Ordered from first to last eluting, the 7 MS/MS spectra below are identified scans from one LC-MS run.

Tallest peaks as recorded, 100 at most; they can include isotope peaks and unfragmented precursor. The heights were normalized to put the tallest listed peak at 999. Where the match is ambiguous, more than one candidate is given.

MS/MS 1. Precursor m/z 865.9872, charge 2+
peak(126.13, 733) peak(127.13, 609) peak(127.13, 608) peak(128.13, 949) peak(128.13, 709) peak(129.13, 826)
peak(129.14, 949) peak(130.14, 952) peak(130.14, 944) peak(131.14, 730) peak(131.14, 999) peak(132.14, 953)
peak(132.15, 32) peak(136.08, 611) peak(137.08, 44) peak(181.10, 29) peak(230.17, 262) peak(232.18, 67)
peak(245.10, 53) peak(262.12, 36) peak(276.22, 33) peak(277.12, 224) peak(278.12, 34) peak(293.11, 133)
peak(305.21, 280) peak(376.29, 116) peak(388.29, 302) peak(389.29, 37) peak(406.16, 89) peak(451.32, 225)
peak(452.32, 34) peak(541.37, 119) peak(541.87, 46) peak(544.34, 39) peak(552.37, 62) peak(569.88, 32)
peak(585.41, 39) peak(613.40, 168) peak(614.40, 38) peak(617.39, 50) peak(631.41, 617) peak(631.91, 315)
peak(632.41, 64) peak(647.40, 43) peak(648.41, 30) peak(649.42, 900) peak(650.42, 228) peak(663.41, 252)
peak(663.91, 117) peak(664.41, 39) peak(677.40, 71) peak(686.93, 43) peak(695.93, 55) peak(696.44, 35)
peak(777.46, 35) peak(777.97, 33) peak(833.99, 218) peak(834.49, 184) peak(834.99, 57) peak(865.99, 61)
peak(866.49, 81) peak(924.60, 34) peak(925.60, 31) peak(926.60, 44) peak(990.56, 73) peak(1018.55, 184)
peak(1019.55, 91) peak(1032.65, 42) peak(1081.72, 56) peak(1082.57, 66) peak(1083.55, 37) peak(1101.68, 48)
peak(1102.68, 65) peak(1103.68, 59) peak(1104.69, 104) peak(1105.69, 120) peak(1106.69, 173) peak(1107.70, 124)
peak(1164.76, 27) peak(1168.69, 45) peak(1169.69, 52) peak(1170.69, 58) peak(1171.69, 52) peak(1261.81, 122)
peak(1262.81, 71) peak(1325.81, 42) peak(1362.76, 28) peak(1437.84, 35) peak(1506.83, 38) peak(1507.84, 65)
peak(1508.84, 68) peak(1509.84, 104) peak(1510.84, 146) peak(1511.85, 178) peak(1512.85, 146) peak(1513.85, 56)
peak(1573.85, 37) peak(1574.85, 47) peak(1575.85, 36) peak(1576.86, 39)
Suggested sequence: [Acetyl]-AYEPM[Oxidation]K[TMTpro]PTK[TMTpro]
Confidence: 0.99
Modifications: acetylation on the N-terminus, oxidation on M5, a TMTpro tag on K6 and a TMTpro tag on K9
Cleavages seen: 6 of 8
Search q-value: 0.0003
Annotated peaks: 451.32 (y1); 552.37 (y2); 649.42 (y3); 1081.72 (y4); 541.37 (y4²⁺); 1325.81 (y6); 663.41 (y6²⁺); 277.12 (b2); 406.16 (b3); 631.41 (y3-H2O); 1164.76 (y5-CH4SO); 1261.81 (y6-CH4SO); 1437.84 (y7-NH3); 1018.55 (b6-CH4SO); 833.99 (parent-CH4SO²⁺); 865.99 (parent²⁺); 245.10 (PM[Oxidation] internal); 293.11 (YE internal); 677.40 (PM[Oxidation]K[TMTpro] internal); 136.08 (imm(Y)); 305.21 (intact tag); 126.13 (reporter ion); 127.13 (reporter ion); 127.13 (reporter ion); 128.13 (reporter ion); 128.13 (reporter ion); 129.13 (reporter ion); 129.14 (reporter ion); 130.14 (reporter ion); 130.14 (reporter ion); 131.14 (reporter ion); 131.14 (reporter ion); 132.14 (reporter ion); 132.15 (reporter ion); 137.08 (imm(Y) iso1); 278.12 (b2 iso1); 452.32 (y1 iso1); 541.87 (y4²⁺ iso1); 632.41 (y3-H2O iso1); 650.42 (y3 iso1); 663.91 (y6²⁺ iso1); 664.41 (y6²⁺ iso2); 834.49 (parent-CH4SO²⁺ iso1); 834.99 (parent-CH4SO²⁺ iso2); 866.49 (parent²⁺ iso1); 1019.55 (b6-CH4SO iso1); 1262.81 (y6-CH4SO iso1)

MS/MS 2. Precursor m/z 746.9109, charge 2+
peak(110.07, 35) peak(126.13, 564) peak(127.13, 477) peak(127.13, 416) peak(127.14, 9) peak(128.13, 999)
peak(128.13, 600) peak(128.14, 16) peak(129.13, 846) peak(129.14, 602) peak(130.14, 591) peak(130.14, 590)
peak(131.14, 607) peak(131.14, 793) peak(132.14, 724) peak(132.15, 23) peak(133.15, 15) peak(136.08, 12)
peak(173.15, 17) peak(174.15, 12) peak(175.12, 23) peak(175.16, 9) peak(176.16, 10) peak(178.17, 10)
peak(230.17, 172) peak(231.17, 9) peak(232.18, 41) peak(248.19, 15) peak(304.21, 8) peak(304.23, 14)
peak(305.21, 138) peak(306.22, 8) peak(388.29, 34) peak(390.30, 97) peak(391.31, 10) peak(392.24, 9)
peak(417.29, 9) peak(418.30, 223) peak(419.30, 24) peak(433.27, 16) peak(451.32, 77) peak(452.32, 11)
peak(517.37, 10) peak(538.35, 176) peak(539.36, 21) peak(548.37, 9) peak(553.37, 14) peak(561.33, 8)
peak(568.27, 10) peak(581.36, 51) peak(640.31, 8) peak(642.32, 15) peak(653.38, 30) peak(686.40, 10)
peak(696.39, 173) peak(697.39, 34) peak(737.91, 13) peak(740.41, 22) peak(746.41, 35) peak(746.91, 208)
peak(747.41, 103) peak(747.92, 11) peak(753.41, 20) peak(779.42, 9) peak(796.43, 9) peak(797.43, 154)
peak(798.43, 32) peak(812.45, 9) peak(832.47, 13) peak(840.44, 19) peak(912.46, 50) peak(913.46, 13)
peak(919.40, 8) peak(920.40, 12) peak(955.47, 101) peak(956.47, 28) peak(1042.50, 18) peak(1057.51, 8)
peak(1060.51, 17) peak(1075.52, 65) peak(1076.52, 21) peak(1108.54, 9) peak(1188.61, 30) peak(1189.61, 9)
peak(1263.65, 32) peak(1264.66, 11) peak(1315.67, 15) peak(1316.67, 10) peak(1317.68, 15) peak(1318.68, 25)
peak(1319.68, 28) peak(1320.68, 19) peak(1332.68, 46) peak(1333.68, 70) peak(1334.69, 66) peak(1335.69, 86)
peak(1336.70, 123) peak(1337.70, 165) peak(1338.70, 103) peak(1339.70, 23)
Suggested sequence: [TMTpro]-LYDGSDSK[TMTpro]
Confidence: 0.99
Modifications: a TMTpro tag on the N-terminus and a TMTpro tag on K8
Cleavages seen: 7 of 7
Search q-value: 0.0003
Annotated peaks: 451.32 (y1); 538.35 (y2); 653.38 (y3); 740.41 (y4); 797.43 (y5); 912.46 (y6); 1075.52 (y7); 418.30 (b1); 581.36 (b2); 696.39 (b3); 753.41 (b4); 840.44 (b5); 955.47 (b6); 1042.50 (b7); 779.42 (y5-H2O); 1057.51 (y7-H2O); 390.30 (a1); 553.37 (a2); 812.45 (a5); 737.91 (parent-H2O²⁺); 746.91 (parent²⁺); 136.08 (imm(Y)); 305.21 (intact tag); 126.13 (reporter ion); 127.13 (reporter ion); 127.13 (reporter ion); 127.14 (reporter ion); 128.13 (reporter ion); 128.13 (reporter ion); 128.14 (reporter ion); 129.13 (reporter ion); 129.14 (reporter ion); 130.14 (reporter ion); 130.14 (reporter ion); 131.14 (reporter ion); 131.14 (reporter ion); 132.14 (reporter ion); 132.15 (reporter ion); 133.15 (reporter ion); 306.22 (intact tag iso1); 391.31 (a1 iso1); 419.30 (b1 iso1); 452.32 (y1 iso1); 539.36 (y2 iso1); 697.39 (b3 iso1); 747.41 (parent²⁺ iso1); 747.92 (parent²⁺ iso2); 798.43 (y5 iso1); 913.46 (y6 iso1); 956.47 (b6 iso1); 1076.52 (y7 iso1)

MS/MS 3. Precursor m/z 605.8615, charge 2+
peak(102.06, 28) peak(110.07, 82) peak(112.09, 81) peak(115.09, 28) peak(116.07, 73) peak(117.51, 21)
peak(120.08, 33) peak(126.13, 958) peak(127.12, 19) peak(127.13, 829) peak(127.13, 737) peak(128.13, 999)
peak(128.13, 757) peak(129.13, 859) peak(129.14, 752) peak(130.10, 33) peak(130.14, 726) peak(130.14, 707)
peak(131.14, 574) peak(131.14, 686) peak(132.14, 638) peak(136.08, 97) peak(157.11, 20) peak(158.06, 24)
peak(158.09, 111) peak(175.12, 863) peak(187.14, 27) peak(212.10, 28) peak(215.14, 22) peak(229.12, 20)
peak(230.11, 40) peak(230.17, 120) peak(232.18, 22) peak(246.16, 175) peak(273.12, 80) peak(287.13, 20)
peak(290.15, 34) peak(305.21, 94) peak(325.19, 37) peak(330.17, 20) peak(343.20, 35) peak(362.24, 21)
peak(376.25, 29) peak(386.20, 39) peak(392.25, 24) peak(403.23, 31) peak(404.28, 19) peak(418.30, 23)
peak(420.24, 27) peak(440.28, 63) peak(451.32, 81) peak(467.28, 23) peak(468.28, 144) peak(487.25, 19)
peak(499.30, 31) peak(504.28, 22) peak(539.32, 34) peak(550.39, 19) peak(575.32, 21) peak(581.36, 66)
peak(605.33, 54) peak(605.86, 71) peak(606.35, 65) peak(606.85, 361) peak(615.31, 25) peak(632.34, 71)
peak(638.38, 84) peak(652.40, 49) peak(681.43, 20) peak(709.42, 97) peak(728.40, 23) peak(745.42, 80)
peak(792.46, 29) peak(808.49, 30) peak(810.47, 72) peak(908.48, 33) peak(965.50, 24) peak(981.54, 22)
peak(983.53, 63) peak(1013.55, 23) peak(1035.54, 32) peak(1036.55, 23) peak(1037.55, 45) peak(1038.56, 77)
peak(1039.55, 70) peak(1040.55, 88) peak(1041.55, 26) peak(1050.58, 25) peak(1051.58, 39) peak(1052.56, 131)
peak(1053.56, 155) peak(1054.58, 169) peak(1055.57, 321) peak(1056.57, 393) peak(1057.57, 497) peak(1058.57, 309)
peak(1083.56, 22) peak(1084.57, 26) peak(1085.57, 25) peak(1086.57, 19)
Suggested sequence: [TMTpro]-AYLVGVER
Confidence: 0.98
Modifications: a TMTpro tag on the N-terminus
Cleavages seen: 5 of 7
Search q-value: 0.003
Annotated peaks: 175.12 (y1); 403.23 (y3); 376.25 (b1); 539.32 (b2); 652.40 (b3); 808.49 (b5); 157.11 (y1-H2O); 158.09 (y1-NH3); 287.13 (y2-NH3); 386.20 (y3-NH3); 605.86 (parent²⁺); 102.06 (imm(E)); 112.09 (imm(R-NH3)); 136.08 (imm(Y)); 305.21 (intact tag); 126.13 (reporter ion); 127.12 (reporter ion); 127.13 (reporter ion); 127.13 (reporter ion); 128.13 (reporter ion); 128.13 (reporter ion); 129.13 (reporter ion); 129.14 (reporter ion); 130.14 (reporter ion); 130.14 (reporter ion); 131.14 (reporter ion); 131.14 (reporter ion); 132.14 (reporter ion)

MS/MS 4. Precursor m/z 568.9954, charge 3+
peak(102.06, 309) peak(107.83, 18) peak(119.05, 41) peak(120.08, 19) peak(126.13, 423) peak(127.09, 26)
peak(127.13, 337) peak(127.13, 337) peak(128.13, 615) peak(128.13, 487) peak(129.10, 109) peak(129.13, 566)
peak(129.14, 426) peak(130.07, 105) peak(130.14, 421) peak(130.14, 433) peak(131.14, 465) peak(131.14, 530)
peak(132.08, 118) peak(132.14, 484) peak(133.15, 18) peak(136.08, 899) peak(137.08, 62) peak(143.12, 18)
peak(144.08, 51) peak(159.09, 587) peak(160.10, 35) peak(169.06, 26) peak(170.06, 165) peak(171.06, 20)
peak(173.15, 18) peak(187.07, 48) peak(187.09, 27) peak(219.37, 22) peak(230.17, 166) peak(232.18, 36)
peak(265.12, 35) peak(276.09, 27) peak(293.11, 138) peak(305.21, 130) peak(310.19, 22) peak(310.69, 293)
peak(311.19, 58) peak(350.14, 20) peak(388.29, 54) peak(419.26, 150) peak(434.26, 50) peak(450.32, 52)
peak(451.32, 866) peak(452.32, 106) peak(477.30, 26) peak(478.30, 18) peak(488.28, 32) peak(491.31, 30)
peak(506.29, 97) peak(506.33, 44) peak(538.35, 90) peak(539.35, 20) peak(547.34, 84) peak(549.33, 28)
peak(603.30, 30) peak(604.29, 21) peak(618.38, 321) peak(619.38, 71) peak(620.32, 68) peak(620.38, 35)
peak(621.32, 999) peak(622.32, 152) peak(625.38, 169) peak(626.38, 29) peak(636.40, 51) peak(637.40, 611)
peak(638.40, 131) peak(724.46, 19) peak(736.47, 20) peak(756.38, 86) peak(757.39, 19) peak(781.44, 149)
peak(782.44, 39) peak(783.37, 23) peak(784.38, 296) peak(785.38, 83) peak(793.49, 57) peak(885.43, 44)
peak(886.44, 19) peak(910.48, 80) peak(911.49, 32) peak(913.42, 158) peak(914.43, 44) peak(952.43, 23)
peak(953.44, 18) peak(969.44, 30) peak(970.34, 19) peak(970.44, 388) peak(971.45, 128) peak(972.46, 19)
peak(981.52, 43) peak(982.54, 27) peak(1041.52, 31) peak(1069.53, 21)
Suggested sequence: [TMTpro]-ELAYEAVSSK[TMTpro]
Confidence: 0.99
Modifications: a TMTpro tag on the N-terminus and a TMTpro tag on K10
Cleavages seen: 9 of 9
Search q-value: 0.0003
Annotated peaks: 451.32 (y1); 538.35 (y2); 625.38 (y3); 724.46 (y4); 434.26 (b1); 547.34 (b2); 618.38 (b3); 781.44 (b4); 910.48 (b5); 981.52 (b6); 102.06 (imm(E)); 136.08 (imm(Y)); 305.21 (intact tag); 126.13 (reporter ion); 127.13 (reporter ion); 127.13 (reporter ion); 128.13 (reporter ion); 128.13 (reporter ion); 129.13 (reporter ion); 129.14 (reporter ion); 130.14 (reporter ion); 130.14 (reporter ion); 131.14 (reporter ion); 131.14 (reporter ion); 132.14 (reporter ion); 133.15 (reporter ion); 137.08 (imm(Y) iso1); 452.32 (y1 iso1); 539.35 (y2 iso1); 619.38 (b3 iso1); 626.38 (y3 iso1); 782.44 (b4 iso1); 911.49 (b5 iso1)
Looks chimeric with: [TMTpro]-NSDYEGVWK[TMTpro] (3+), giving 506.29 (b2); 621.32 (b3); 637.40 (y2); 736.47 (y3); 784.38 (b4); 793.49 (y4); 913.42 (b5); 970.44 (b6)

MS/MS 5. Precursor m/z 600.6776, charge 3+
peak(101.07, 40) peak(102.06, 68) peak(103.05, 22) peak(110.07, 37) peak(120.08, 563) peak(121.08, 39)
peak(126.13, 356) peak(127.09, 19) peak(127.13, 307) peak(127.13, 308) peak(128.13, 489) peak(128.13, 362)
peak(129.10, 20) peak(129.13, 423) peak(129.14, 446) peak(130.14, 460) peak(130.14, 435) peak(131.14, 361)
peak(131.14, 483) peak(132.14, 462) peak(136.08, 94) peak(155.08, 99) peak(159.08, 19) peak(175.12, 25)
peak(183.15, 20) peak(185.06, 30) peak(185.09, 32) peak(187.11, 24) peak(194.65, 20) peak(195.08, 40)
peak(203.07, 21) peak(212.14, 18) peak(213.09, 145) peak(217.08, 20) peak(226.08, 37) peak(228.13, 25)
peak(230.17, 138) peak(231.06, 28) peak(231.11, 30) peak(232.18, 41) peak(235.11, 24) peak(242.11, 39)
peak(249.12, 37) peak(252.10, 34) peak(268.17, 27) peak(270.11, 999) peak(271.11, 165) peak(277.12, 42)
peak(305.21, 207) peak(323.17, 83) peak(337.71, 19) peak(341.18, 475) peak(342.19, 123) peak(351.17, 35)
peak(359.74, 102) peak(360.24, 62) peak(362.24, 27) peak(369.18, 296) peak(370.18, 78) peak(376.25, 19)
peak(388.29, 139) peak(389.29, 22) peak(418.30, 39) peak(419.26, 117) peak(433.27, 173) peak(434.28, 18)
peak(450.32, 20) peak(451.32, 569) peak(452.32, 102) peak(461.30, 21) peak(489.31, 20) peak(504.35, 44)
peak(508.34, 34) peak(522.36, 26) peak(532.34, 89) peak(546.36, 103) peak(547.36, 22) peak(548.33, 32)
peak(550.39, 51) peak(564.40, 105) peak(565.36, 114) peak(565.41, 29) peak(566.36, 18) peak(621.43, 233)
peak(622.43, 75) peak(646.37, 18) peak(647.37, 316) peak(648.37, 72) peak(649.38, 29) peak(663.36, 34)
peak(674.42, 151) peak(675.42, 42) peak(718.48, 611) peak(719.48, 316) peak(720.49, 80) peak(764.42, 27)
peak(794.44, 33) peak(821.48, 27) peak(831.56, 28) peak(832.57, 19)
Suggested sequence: [TMTpro]-QLQFEADVNK[TMTpro]
Confidence: 0.99
Modifications: a TMTpro tag on the N-terminus and a TMTpro tag on K10
Cleavages seen: 6 of 9
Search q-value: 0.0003
Annotated peaks: 451.32 (y1); 565.36 (y2); 433.27 (b1); 546.36 (b2); 674.42 (b3); 821.48 (b4); 548.33 (y2-NH3); 101.07 (imm(Q)); 102.06 (imm(E)); 120.08 (imm(F)); 305.21 (intact tag); 126.13 (reporter ion); 127.13 (reporter ion); 127.13 (reporter ion); 128.13 (reporter ion); 128.13 (reporter ion); 129.13 (reporter ion); 129.14 (reporter ion); 130.14 (reporter ion); 130.14 (reporter ion); 131.14 (reporter ion); 131.14 (reporter ion); 132.14 (reporter ion); 121.08 (imm(F) iso1); 434.28 (b1 iso1); 452.32 (y1 iso1); 547.36 (b2 iso1); 566.36 (y2 iso1); 675.42 (b3 iso1)

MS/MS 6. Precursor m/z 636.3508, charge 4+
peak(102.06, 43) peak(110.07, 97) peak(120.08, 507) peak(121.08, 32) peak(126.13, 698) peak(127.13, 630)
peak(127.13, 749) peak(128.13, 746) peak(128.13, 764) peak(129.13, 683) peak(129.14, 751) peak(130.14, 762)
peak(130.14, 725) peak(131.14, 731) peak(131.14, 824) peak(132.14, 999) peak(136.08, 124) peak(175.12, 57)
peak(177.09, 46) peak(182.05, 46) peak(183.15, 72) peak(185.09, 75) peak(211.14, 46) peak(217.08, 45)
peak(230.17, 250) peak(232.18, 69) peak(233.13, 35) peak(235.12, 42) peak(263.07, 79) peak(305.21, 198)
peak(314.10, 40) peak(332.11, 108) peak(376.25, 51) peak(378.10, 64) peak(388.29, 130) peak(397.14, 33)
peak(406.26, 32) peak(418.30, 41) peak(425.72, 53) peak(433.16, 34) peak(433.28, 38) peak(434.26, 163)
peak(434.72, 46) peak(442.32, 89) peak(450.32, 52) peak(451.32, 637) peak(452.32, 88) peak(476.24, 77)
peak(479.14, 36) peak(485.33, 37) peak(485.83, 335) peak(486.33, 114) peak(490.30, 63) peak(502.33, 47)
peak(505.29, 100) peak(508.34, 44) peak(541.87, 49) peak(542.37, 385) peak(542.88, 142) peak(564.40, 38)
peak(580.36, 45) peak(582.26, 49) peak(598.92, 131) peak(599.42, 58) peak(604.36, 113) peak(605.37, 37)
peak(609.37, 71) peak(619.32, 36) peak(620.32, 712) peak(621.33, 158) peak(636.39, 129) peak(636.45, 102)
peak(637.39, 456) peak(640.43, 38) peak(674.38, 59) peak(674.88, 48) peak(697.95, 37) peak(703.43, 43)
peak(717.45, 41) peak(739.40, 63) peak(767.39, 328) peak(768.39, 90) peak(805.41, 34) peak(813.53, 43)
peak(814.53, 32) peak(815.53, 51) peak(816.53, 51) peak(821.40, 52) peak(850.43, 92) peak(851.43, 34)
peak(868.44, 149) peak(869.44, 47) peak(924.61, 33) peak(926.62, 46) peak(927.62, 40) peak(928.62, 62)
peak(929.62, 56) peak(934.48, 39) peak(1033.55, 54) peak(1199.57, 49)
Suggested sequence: [TMTpro]-EADFTTDDM[Oxidation]ILSK[TMTpro]K[TMTpro]
Confidence: 0.99
Modifications: a TMTpro tag on the N-terminus, oxidation on M9, a TMTpro tag on K13 and a TMTpro tag on K14
Cleavages seen: 10 of 13
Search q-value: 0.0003
Annotated peaks: 451.32 (y1); 442.32 (y2²⁺); 485.83 (y3²⁺); 542.37 (y4²⁺); 598.92 (y5²⁺); 434.26 (b1); 505.29 (b2); 620.32 (b3); 767.39 (b4); 868.44 (b5); 850.43 (b5-H2O); 406.26 (a1); 739.40 (a4); 217.08 (TD internal); 263.07 (DM[Oxidation] internal); 314.10 (TDD-H2O internal); 332.11 (TDD internal); 378.10 (DDM[Oxidation] internal); 433.16 (TTDD internal); 479.14 (TDDM[Oxidation] internal); 102.06 (imm(E)); 120.08 (imm(F)); 305.21 (intact tag); 126.13 (reporter ion); 127.13 (reporter ion); 127.13 (reporter ion); 128.13 (reporter ion); 128.13 (reporter ion); 129.13 (reporter ion); 129.14 (reporter ion); 130.14 (reporter ion); 130.14 (reporter ion); 131.14 (reporter ion); 131.14 (reporter ion); 132.14 (reporter ion); 121.08 (imm(F) iso1); 452.32 (y1 iso1); 486.33 (y3²⁺ iso1); 542.88 (y4²⁺ iso1); 599.42 (y5²⁺ iso1); 621.33 (b3 iso1); 768.39 (b4 iso1); 851.43 (b5-H2O iso1); 869.44 (b5 iso1)

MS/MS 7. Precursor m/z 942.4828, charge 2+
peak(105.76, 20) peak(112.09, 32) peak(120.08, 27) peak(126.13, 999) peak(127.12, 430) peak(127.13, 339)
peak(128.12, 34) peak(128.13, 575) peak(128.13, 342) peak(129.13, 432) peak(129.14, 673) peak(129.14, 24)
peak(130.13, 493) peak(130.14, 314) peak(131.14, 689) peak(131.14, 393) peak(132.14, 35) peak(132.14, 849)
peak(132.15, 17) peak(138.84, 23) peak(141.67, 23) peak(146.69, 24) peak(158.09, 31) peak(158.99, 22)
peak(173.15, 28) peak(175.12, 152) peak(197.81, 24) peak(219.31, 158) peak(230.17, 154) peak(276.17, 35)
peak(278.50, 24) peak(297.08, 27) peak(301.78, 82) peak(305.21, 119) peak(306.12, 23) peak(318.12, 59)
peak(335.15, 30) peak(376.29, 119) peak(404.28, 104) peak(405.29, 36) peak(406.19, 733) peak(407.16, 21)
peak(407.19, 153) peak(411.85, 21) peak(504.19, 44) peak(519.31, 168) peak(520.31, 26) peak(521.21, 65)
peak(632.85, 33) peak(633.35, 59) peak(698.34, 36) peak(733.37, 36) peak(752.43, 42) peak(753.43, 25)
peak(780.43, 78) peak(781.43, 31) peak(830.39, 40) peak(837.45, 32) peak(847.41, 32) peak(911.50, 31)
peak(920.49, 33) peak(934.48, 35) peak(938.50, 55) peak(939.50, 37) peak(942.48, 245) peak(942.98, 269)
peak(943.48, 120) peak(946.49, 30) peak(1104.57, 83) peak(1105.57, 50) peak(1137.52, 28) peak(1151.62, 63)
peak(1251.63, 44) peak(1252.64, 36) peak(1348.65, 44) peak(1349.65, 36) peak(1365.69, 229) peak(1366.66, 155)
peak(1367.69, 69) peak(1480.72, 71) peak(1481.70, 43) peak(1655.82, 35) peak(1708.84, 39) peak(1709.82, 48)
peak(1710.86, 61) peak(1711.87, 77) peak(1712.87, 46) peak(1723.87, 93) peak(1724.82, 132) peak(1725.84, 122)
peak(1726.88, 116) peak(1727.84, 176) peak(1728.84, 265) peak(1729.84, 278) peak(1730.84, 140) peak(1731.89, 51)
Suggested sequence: [TMTpro]-VDNFGTVNLVDAC[Carbamidomethyl]R
Confidence: 0.99
Modifications: a TMTpro tag on the N-terminus and carbamidomethylation on C13
Cleavages seen: 12 of 13
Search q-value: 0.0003
Annotated peaks: 175.12 (y1); 335.15 (y2); 406.19 (y3); 521.21 (y4); 733.37 (y6); 847.41 (y7); 946.49 (y8); 1251.63 (y11); 404.28 (b1); 519.31 (b2); 633.35 (b3); 780.43 (b4); 837.45 (b5); 938.50 (b6); 1151.62 (b8); 1709.82 (b13); 158.09 (y1-NH3); 318.12 (y2-NH3); 504.19 (y4-NH3); 830.39 (y7-NH3); 1348.65 (y12-NH3); 920.49 (b6-H2O); 376.29 (a1); 752.43 (a4); 942.48 (parent²⁺); 112.09 (imm(R-NH3)); 120.08 (imm(F)); 305.21 (intact tag); 126.13 (reporter ion); 127.12 (reporter ion); 127.13 (reporter ion); 128.12 (reporter ion); 128.13 (reporter ion); 128.13 (reporter ion); 129.13 (reporter ion); 129.14 (reporter ion); 129.14 (reporter ion); 130.13 (reporter ion); 130.14 (reporter ion); 131.14 (reporter ion); 131.14 (reporter ion); 132.14 (reporter ion); 132.14 (reporter ion); 132.15 (reporter ion); 405.29 (b1 iso1); 407.19 (y3 iso1); 520.31 (b2 iso1); 753.43 (a4 iso1); 781.43 (b4 iso1); 939.50 (b6 iso1); 942.98 (parent²⁺ iso1); 943.48 (parent²⁺ iso2); 1252.64 (y11 iso1); 1349.65 (y12-NH3 iso1)

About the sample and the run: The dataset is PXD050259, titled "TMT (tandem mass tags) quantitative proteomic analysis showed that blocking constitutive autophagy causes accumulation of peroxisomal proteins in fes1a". The sample comes from Arabidopsis thaliana. Digested with trypsin. Fragmentation was carried out by HCD, with Q Exactive HF as the instrument.